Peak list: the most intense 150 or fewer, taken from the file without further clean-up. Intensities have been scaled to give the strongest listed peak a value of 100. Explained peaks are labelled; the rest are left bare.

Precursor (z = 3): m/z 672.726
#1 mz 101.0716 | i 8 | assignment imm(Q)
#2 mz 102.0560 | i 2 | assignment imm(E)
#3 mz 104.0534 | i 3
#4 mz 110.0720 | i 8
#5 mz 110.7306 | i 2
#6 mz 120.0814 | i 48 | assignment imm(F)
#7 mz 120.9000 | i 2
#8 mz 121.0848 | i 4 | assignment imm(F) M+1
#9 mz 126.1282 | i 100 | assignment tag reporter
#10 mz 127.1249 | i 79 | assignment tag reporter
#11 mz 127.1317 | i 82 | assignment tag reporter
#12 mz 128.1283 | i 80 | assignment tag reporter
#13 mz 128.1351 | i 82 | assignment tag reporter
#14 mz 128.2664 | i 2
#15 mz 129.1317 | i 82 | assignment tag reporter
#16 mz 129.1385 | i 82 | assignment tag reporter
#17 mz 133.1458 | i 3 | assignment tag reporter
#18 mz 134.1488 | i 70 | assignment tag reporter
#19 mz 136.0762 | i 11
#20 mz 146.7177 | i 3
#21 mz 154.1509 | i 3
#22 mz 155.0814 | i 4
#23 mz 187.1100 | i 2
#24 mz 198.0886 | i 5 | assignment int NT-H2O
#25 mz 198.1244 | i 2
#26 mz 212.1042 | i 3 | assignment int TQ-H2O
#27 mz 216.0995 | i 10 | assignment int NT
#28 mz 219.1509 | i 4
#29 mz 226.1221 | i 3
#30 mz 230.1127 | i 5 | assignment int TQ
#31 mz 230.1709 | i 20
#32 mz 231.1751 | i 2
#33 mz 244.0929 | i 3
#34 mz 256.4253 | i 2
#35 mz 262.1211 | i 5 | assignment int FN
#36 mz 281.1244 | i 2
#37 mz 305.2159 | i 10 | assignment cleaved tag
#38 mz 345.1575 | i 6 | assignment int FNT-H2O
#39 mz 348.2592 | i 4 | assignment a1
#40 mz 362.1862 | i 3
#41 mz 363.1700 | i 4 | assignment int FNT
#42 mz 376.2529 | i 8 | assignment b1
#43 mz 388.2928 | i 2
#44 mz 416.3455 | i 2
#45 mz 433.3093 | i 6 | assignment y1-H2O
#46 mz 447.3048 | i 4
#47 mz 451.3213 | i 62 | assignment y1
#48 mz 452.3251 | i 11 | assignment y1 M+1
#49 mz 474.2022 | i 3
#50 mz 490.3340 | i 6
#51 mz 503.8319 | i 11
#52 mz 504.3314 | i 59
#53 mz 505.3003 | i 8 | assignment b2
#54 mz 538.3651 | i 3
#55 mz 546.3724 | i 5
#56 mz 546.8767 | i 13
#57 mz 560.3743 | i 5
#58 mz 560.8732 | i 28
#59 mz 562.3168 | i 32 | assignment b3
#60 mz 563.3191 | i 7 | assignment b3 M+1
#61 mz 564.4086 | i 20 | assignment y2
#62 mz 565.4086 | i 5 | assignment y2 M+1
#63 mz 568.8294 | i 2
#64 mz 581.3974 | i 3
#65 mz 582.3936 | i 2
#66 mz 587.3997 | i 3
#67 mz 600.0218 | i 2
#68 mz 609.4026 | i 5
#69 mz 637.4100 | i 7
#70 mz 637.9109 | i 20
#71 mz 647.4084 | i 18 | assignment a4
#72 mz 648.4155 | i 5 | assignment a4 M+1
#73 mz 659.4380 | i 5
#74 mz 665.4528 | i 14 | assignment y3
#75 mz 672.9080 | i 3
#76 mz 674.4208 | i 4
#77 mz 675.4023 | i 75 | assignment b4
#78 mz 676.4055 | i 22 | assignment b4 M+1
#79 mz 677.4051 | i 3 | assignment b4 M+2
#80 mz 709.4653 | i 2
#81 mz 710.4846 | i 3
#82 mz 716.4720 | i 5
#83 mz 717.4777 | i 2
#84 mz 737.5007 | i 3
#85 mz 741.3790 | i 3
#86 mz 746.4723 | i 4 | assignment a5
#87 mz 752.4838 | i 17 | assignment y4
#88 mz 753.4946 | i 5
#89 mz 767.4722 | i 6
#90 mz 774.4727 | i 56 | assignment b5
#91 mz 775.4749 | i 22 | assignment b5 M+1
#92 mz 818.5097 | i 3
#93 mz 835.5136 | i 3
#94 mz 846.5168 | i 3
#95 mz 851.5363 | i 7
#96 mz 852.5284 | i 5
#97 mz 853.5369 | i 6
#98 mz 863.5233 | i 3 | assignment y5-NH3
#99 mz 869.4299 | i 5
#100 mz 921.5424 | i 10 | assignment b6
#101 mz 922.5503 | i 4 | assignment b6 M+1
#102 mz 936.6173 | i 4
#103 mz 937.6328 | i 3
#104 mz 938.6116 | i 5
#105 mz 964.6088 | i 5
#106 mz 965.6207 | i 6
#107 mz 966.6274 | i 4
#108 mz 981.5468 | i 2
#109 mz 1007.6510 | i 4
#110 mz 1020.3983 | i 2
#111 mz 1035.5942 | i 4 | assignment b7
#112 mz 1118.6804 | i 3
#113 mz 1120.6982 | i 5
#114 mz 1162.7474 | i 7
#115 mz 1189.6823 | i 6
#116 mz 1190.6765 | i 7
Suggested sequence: [+304.2071]-AEGIVFNTQSTIK[+304.2071]
Probability: 0.99
Molecular formula: C78[13C]14H152N18[15N]4O27
Intensity explained: 75%
Cleavages seen: 11 of 12
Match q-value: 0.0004
Taxon: Mus musculus
Neutral mass: 2015.156 Da

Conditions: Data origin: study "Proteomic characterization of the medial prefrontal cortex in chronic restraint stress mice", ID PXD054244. Organism: Mus musculus. Digest: trypsin. Instrument: Orbitrap Fusion Lumos.